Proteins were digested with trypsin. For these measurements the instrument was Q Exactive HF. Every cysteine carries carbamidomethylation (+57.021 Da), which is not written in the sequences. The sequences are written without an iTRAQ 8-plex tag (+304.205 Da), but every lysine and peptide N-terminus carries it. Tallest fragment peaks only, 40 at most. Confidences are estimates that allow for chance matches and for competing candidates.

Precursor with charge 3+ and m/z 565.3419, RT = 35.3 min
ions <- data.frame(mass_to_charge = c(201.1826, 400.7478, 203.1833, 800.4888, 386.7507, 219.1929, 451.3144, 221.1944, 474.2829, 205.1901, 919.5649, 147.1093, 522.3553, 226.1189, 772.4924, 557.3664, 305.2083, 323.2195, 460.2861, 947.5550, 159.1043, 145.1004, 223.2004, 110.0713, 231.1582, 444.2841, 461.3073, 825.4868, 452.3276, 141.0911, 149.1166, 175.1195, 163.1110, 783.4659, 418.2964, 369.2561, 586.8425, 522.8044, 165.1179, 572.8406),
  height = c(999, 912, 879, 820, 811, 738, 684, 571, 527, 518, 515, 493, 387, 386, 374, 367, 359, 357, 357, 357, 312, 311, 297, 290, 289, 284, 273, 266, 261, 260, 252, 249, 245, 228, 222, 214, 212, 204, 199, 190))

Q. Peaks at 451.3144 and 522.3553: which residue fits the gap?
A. Gap 71.0409: alanine (A), residue mass 71.0371.

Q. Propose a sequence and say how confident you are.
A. RLPEFPQAK
Conf.: 99%

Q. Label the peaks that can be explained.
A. 451.3144 y1 | 522.3553 y2 | 461.3073 b1 | 231.1582 b1²⁺ | 800.4888 b4 | 400.7478 b4²⁺ | 947.5550 b5 | 474.2829 b5²⁺ | 522.8044 b6²⁺ | 586.8425 b7²⁺ | 557.3664 b2-NH3 | 783.4659 b4-NH3 | 772.4924 a4 | 919.5649 a5 | 305.2083 whole tag

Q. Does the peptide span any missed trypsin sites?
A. 1 found, after R1.